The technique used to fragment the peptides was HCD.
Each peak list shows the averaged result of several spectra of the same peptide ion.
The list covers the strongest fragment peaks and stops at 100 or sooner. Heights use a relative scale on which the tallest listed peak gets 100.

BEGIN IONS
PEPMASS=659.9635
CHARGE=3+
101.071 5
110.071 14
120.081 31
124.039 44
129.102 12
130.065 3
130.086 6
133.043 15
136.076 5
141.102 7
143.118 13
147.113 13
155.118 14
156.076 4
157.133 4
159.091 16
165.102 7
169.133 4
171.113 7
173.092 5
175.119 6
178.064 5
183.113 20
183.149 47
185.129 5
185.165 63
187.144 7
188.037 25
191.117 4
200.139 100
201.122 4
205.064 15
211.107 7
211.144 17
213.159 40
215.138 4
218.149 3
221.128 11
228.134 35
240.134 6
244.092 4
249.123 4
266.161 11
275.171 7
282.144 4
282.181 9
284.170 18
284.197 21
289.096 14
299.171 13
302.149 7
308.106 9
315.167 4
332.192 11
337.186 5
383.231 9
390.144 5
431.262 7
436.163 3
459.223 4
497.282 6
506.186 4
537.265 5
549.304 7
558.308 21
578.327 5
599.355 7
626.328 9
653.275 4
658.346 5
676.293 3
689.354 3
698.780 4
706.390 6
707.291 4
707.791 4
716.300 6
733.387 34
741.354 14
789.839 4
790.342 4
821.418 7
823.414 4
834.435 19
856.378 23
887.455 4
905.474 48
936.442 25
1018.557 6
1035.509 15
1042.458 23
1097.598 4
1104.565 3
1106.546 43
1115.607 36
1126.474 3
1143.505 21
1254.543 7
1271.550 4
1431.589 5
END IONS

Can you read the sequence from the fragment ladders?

The precursor, m/z 659.9635 with charge state 3+, has neutral mass 1976.869 Da.

For the y series, read from the C-terminus and start from water plus a proton (19.018):
y1 147.113: +128.095 = K
y2 284.170: +137.057 = H
y3 383.231: +99.061 = V
y4 497.282: +114.051 = N
y5 626.328: +129.046 = E
y6 741.354: +115.026 = D
y7 856.378: +115.024 = D
y8 1042.458: +186.080 = W
y9 1143.505: +101.047 = T
y10 1271.550: +128.045 = Q
y ion 1431.589: +160.039 = a gap consistent with C + G
How far from the last y ion to MH+? 546.29 = an unresolved gap

b series (read from the N-terminus; start 1.007, a proton):
b2 228.134: +227.127 = a gap consistent with A + R, or L/I + N, or Q + V
b3 299.171: +71.037 = A
b ion 936.442: +637.271 = an unresolved gap

Given the precursor mass, the b ion at 299.171 and the y ion at 1431.589 break bonds that are 248.12 apart: a gap consistent with F + T

These steps get as far as (227.127 Da)A(248.12 Da)(160.039 Da)QTWDDENVHK, leaving the gaps open.

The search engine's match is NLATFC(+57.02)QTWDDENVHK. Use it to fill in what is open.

- NL: calculated 227.127, observed 227.127
- TF: calculated 248.116, observed 248.12
- C(+57.02): calculated 160.031, observed 160.039
The peptide's calculated mass is 1976.869 Da.

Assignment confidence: confident
Fragment assignments:
imm(Q)	101.071
imm(H)	110.071
imm(F)	120.081
y1-18	129.102
y1-17	130.086
imm(C(cam))	133.043
y1	147.113
imm(W)	159.091
a2	200.139
b2-17	211.107
b2	228.134
y2-18	266.161
b3-17	282.144
y2	284.170
b3	299.171
y3	383.231
internal C(+57.02)QT	390.144
internal FC(+57.02)Q	436.163
y4	497.282
y5	626.328
y11-17(2+)	707.791
y11(2+)	716.300
y6	741.354
y12(2+)	789.839
y12(2+) isotope	790.342
y7	856.378
b8	936.442
y8	1042.458
y9-17	1126.474
y9	1143.505
y10-17	1254.543
y10	1271.550
y11	1431.589